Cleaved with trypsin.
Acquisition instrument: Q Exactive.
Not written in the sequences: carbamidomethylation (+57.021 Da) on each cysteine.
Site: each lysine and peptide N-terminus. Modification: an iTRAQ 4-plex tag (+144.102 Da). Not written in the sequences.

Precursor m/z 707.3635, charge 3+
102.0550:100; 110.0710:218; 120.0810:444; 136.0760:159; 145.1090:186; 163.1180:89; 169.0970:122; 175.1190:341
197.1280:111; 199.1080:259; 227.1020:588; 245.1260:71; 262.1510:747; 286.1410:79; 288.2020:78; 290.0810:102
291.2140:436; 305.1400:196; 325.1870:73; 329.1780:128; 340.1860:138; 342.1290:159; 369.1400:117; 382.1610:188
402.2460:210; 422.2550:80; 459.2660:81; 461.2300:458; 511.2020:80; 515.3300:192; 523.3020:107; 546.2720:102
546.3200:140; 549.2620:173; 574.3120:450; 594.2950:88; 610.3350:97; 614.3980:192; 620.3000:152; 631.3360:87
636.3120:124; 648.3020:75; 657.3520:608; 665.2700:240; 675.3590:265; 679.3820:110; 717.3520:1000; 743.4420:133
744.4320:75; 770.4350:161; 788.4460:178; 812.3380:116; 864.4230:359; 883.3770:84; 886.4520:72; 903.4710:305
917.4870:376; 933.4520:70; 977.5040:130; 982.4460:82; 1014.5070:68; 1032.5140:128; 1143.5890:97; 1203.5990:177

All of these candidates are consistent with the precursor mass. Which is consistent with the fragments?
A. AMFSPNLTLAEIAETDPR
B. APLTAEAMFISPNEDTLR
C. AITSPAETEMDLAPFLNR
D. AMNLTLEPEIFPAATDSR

D: AMNLTLEPEIFPAATDSR.

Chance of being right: 99%
Peak identities: {"y1": 175.1190, "y2": 262.1510, "y5": 549.2620, "y6": 620.3000, "y7": 717.3520, "y8": 864.4230, "y9": 977.5040, "y11": 1203.5990, "b3": 461.2300, "b4": 574.3120, "b5": 675.3590, "b6": 788.4460, "b7": 917.4870, "b9": 1143.5890, "y2-17": 245.1260, "b2-18": 329.1780, "b5-18": 657.3520, "b6-18": 770.4350, "a4": 546.3200, "internal-PA": 169.0970, "internal-EP-28": 199.1080, "internal-EP": 227.1020, "internal-LEP": 340.1860, "E immonium": 102.0550, "F immonium": 120.0810, "intact tag": 145.1090}